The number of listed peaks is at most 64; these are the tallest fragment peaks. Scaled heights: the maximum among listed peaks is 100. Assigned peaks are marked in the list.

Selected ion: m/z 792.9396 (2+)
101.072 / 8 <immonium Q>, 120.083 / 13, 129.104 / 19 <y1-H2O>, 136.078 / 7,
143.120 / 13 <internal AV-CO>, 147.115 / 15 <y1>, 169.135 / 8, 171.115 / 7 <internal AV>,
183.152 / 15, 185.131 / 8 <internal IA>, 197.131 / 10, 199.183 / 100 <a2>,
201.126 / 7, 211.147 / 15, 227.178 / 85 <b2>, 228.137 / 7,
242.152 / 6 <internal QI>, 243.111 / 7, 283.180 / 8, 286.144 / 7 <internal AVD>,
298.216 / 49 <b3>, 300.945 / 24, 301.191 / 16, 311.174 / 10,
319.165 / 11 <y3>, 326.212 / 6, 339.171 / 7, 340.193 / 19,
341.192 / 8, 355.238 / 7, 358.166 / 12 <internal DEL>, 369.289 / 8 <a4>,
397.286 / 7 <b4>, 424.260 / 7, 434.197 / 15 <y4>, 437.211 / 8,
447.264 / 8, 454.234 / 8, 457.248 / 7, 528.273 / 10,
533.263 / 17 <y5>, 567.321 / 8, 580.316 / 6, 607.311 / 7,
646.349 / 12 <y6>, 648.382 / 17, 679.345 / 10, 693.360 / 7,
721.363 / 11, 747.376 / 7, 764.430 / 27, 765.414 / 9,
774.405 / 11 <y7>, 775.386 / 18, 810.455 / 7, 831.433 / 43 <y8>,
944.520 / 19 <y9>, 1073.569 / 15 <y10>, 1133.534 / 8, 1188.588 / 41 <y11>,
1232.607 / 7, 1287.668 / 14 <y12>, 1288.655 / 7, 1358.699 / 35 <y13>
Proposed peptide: IIAVDELGQIVDGDK
Match confidence: near certain
Alternative assignments: none
Modified residues: none | Formula: C69H117N17O25 | Bonds covered: 12 of 14 | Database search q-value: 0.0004 | Measured neutral mass: 1583.865 Da | Residues whose order the peaks leave open: G13-D14

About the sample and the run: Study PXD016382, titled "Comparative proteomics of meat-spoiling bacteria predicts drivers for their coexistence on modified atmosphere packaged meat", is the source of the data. Recorded for this sample: material: bacterial cells; medium: meat simulation medium; time: exponential growth phase. Peptides were produced with trypsin as the protease. Peptides were fragmented with HCD and the spectra were recorded on Q Exactive HF-X.